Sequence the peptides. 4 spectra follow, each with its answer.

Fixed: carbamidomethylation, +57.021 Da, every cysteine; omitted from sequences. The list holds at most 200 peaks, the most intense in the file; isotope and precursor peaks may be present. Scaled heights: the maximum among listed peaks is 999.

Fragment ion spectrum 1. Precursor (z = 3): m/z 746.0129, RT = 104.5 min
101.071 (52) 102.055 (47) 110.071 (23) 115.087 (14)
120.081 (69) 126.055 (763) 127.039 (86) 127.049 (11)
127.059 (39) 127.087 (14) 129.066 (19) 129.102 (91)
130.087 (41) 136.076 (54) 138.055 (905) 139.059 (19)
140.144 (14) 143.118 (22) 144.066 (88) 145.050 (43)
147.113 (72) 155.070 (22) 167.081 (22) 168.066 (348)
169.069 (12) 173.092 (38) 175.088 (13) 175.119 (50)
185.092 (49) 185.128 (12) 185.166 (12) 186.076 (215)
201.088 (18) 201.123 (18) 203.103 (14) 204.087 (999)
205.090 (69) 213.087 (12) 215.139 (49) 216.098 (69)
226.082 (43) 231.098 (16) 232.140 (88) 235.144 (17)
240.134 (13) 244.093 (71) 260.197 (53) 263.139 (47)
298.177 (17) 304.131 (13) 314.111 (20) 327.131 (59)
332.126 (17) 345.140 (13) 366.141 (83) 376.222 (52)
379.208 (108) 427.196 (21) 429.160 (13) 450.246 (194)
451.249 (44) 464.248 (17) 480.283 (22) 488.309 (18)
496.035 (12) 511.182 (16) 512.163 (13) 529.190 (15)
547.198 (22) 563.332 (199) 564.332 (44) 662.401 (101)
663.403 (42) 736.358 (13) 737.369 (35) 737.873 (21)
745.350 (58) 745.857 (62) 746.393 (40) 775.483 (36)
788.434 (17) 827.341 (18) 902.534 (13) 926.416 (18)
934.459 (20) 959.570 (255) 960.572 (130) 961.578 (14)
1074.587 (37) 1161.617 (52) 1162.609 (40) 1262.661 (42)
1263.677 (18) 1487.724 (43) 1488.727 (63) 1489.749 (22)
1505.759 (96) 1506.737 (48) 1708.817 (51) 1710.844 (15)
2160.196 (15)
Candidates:
  EN[Glycan:HexNAc2Hex2]TSDPSLVIAFGR - 90%
Modifications: an N-glycan of composition HexNAc2Hex2 on N2; Monoisotopic mass: 2235.0166 Da; Precursor mass error: +0.1 ppm; Intensity explained: 67%; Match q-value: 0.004
Annotated peaks: 175.12: y1; 232.14: y2; 379.21: y3; 450.25: y4; 563.33: y5; 662.40: y6; 775.48: y7; 959.57: y9; 480.28: y9^2+; 1074.59: y10; 1161.62: y11; 1262.66: y12; 244.09: b2; 345.14: b3; 547.20: b5; 226.08: b2-H2O; 327.13: b3-H2O; 529.19: b5-H2O; 827.34: b8-NH3; 926.42: b9-NH3; 102.06: a1; 216.10: a2; 138.06: ox HexNAc fragment; 144.07: ox HexNAc fragment; 168.07: ox HexNAc-2H2O; 186.08: ox HexNAc-H2O; 204.09: ox HexNAc; 366.14: ox HexHexNAc; 1505.76: Y0; 1708.82: Y1; 167.08: PS-H2O internal; 185.09: PS internal; 185.13: IA internal; 201.12: SL internal; 213.09: DP internal; 298.18: PSL internal; 120.08: Imm-F; 139.06: ox HexNAc fragment 13C; 169.07: ox HexNAc-2H2O 13C; 205.09: ox HexNAc 13C; 451.25: y4 13C; 564.33: y5 13C; 663.40: y6 13C; 960.57: y9 13C; 961.58: y9 13C2

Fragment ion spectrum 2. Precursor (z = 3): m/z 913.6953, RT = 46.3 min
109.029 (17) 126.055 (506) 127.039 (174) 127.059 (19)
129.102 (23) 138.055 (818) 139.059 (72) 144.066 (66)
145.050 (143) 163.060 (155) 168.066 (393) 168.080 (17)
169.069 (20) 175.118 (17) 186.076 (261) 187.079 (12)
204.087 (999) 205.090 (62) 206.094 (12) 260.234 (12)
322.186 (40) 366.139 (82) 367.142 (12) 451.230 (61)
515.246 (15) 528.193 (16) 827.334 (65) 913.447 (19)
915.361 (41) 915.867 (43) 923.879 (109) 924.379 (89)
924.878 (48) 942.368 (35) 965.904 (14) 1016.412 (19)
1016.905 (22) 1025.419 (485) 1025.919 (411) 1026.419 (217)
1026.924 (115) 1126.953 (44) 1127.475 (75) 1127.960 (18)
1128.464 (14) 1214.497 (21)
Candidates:
  SN[Glycan:HexNAc2Hex3]GTGSESGKDTCDEFR - 90%
Modifications: an N-glycan of composition HexNAc2Hex3 on N2; Monoisotopic mass: 2738.0608 Da; Precursor mass error: +1.2 ppm; Intensity explained: 79%; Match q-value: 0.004
Annotated peaks: 175.12: y1; 322.19: y2; 451.23: y3; 827.33: y6; 942.37: y7; 1127.48: y9; 1214.50: y10; 138.06: ox HexNAc fragment; 144.07: ox HexNAc fragment; 168.07: ox HexNAc-2H2O; 186.08: ox HexNAc-H2O; 204.09: ox HexNAc; 366.14: ox HexHexNAc; 528.19: ox Hex2HexNAc; 923.88: Y0^2+; 1025.42: Y1^2+; 1126.95: Y2^2+; 139.06: ox HexNAc fragment 13C; 169.07: ox HexNAc-2H2O 13C; 187.08: ox HexNAc-H2O 13C; 205.09: ox HexNAc 13C; 206.09: ox HexNAc 13C2; 367.14: ox HexHexNAc 13C; 924.38: Y0^2+ 13C; 924.88: Y0^2+ 13C2; 1025.92: Y1^2+ 13C; 1026.42: Y1^2+ 13C2; 1026.92: Y1^2+ 13C3

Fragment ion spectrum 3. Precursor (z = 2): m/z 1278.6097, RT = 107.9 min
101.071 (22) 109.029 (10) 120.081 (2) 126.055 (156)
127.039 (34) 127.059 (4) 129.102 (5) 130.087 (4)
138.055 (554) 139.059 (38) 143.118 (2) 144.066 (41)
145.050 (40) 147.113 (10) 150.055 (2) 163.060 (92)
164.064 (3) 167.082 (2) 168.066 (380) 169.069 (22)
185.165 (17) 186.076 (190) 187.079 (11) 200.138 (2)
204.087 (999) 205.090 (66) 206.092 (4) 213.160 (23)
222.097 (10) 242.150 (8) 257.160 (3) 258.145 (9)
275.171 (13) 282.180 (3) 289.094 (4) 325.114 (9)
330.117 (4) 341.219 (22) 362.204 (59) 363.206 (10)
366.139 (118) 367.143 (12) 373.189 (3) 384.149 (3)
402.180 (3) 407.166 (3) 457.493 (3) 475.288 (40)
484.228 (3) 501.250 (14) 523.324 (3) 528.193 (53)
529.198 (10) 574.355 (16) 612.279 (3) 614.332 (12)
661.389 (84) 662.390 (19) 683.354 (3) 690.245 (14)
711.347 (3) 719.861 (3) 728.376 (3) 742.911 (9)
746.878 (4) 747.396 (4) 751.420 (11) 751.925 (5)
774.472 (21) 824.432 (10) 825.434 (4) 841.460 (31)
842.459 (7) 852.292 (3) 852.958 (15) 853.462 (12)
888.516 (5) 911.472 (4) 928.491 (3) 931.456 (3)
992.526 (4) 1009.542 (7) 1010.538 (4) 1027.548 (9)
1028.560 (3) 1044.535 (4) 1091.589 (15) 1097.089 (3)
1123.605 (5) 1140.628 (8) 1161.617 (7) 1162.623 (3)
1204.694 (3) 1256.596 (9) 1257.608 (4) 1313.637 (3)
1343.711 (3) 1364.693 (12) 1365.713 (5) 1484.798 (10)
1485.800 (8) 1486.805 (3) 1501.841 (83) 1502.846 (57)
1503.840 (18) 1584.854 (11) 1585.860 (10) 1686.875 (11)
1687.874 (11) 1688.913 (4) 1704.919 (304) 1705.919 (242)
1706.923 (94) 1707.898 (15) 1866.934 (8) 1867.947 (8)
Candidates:
  VLQCLN[Glycan:HexNAc2Hex4]ISVLSQK - 90%
Modifications: an N-glycan of composition HexNAc2Hex4 on N6; Monoisotopic mass: 2555.2034 Da; Precursor mass error: +0.5 ppm; Intensity explained: 85%; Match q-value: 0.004
Annotated peaks: 275.17: y2; 362.20: y3; 475.29: y4; 574.36: y5; 661.39: y6; 774.47: y7; 213.16: b2; 341.22: b3; 501.25: b4; 614.33: b5; 841.46: b7; 129.10: y1-H2O; 257.16: y2-H2O; 824.43: b7-NH3; 185.17: a2; 138.06: ox HexNAc fragment; 144.07: ox HexNAc fragment; 168.07: ox HexNAc-2H2O; 186.08: ox HexNAc-H2O; 204.09: ox HexNAc; 366.14: ox HexHexNAc; 528.19: ox Hex2HexNAc; 751.42: Y0^2+; 852.96: Y1^2+; 1501.84: Y0; 1704.92: Y1; 242.15: LQ internal; 289.09: QC internal; 402.18: LQC internal; 101.07: Imm-Q; 139.06: ox HexNAc fragment 13C; 169.07: ox HexNAc-2H2O 13C; 187.08: ox HexNAc-H2O 13C; 205.09: ox HexNAc 13C; 206.09: ox HexNAc 13C2; 363.21: y3 13C; 367.14: ox HexHexNAc 13C; 529.20: ox Hex2HexNAc 13C; 662.39: y6 13C; 751.93: Y0^2+ 13C; 825.43: b7-NH3 13C; 842.46: b7 13C; 853.46: Y1^2+ 13C; 1502.85: Y0 13C; 1503.84: Y0 13C2; 1705.92: Y1 13C; 1706.92: Y1 13C2

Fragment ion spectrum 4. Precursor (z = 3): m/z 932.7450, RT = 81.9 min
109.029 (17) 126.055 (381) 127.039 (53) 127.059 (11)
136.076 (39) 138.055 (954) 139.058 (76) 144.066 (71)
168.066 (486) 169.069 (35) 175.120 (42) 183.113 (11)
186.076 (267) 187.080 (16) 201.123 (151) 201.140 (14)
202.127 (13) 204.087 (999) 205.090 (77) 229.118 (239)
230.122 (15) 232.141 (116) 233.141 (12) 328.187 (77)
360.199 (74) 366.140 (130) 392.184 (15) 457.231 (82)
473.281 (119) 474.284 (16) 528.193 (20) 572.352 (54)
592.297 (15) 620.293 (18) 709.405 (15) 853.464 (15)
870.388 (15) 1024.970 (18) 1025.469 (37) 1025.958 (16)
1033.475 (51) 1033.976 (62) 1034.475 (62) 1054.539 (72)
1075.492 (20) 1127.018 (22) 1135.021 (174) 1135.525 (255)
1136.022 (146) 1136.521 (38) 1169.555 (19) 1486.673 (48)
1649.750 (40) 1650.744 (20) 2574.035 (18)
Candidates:
  DIVEYYNDSNGSHVLQGR, carrying an N-glycan of composition HexNAc2Hex2 (+730.264 Da) at an undetermined site - 90%
Annotated peaks: 175.12: y1; 232.14: y2; 360.20: y3; 473.28: y4; 572.35: y5; 709.41: y6; 853.46: y8; 1054.54: y10; 229.12: b2; 328.19: b3; 457.23: b4; 620.29: b5; 201.12: a2; 592.30: a5; 138.06: ox HexNAc fragment; 144.07: ox HexNAc fragment; 168.07: ox HexNAc-2H2O; 186.08: ox HexNAc-H2O; 204.09: ox HexNAc; 366.14: ox HexHexNAc; 528.19: ox Hex2HexNAc; 1033.48: Y0^2+; 1135.02: Y1^2+; 392.18: VEY internal; 136.08: Imm-Y; 139.06: ox HexNAc fragment 13C; 169.07: ox HexNAc-2H2O 13C; 187.08: ox HexNAc-H2O 13C; 202.13: a2 13C; 205.09: ox HexNAc 13C; 230.12: b2 13C; 474.28: y4 13C; 1033.98: Y0^2+ 13C; 1034.48: Y0^2+ 13C2; 1135.53: Y1^2+ 13C; 1136.02: Y1^2+ 13C2; 1136.52: Y1^2+ 13C3

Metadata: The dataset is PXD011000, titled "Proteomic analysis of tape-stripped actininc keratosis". The sample was obtained from Homo sapiens. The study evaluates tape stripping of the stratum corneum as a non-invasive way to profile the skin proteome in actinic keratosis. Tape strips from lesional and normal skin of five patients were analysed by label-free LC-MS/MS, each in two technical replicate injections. Tape-stripped stratum corneum; RapiGest extraction with sonication and heating, TCEP reduction, iodoacetamide alkylation, trypsin digestion, Oasis HLB desalting; label-free LC-MS/MS on Q Exactive. The protease used was trypsin. Acquisition: HCD on Q Exactive.